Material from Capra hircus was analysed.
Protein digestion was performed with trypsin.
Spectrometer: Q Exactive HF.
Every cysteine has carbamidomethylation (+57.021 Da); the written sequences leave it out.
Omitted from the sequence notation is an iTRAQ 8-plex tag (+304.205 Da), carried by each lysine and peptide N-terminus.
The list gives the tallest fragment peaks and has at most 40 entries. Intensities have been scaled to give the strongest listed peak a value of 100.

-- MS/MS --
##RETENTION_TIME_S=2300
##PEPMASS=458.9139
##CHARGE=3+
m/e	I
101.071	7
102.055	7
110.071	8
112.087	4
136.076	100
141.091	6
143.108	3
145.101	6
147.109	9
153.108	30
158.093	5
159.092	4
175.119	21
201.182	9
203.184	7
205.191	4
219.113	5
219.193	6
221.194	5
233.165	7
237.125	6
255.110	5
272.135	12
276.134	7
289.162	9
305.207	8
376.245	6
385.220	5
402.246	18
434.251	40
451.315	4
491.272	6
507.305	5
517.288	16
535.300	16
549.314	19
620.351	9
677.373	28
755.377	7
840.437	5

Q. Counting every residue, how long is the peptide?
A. The peptide is 9 residues long.

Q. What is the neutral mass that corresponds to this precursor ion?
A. 1373.720 Da, the result of (m/z minus 1.00728) times 3.

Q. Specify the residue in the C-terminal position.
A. Arginine (R).

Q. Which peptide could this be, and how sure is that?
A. ETYGAFLNR (prob. 0.99)

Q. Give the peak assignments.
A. 102.055 is E immonium, 112.087 is R-NH3 immonium, 136.076 is Y immonium, 158.093 is y1-NH3, 175.119 is y1, 219.113 is internal-AF, 272.135 is y2-NH3, 276.134 is internal-GAF, 289.162 is y2, 385.220 is y3-NH3, 402.246 is y3, 434.251 is b1, 507.305 is a2, 517.288 is b2-H2O, 535.300 is b2, 549.314 is y4, 620.351 is y5, 677.373 is y6, 840.437 is y7

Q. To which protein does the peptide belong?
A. Exocyst complex component 7 (EXOC7, A0A452E5Q3), residues 666 to 674; number of other genes with the same peptide: 1.

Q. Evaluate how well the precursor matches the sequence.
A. The error is -3.4 ppm relative to the theoretical m/z of 458.9155.

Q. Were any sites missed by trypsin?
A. Missed cleavages: none.

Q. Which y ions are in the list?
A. y1, y2, y3, y4, y5, y6 and y7.